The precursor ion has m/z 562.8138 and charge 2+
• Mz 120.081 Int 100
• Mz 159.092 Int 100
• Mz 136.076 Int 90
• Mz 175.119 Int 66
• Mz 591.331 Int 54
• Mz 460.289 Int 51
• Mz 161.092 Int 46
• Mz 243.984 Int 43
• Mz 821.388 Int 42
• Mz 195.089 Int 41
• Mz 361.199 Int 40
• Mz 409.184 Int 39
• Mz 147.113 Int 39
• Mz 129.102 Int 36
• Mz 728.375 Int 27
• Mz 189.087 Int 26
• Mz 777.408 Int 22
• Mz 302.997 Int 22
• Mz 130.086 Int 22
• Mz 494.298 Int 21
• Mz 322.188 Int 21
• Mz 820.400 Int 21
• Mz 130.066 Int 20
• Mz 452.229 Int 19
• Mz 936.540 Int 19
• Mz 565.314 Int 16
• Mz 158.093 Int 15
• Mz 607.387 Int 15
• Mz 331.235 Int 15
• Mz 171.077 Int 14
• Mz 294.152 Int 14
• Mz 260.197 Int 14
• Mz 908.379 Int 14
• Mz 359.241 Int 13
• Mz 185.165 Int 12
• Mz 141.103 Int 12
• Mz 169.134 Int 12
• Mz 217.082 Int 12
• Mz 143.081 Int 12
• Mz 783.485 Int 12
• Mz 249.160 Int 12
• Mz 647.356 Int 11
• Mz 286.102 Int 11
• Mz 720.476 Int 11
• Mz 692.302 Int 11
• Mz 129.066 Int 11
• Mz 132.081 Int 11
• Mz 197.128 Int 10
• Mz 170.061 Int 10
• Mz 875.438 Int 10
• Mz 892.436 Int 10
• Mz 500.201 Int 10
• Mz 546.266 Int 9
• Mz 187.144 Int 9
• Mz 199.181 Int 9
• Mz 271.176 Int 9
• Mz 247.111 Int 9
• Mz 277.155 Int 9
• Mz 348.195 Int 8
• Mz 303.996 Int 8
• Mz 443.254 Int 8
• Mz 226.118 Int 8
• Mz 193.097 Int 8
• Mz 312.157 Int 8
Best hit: TSDTLLYALK [firm]
Calculated mass: 1123.6125 Da | Share of listed intensity explained: 26% | Backbone bonds with an ion: 6 of 9 | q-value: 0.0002 | Precursor neutral mass: 1123.613 Da
Annotation:
ion	m/z
y1-H2O	129.102
y1-NH3	130.086
Y immonium	136.076
y1	147.113
a2	161.092
b2-H2O	171.077
b2	189.087
y2	260.197
b3-H2O	286.102
y3	331.235
int LYA	348.195
int DTLL	443.254
y4	494.298
y5	607.387
y8	936.540

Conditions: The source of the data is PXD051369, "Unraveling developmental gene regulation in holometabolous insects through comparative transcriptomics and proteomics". Organism(s): Bombyx mori. Sample conditions: material: whole animal; time: egg, freshly laid (white); stage: egg. Proteolytic enzyme: trypsin. The peptide ions were fragmented by HCD; the mass spectrometer was Orbitrap Exploris 480.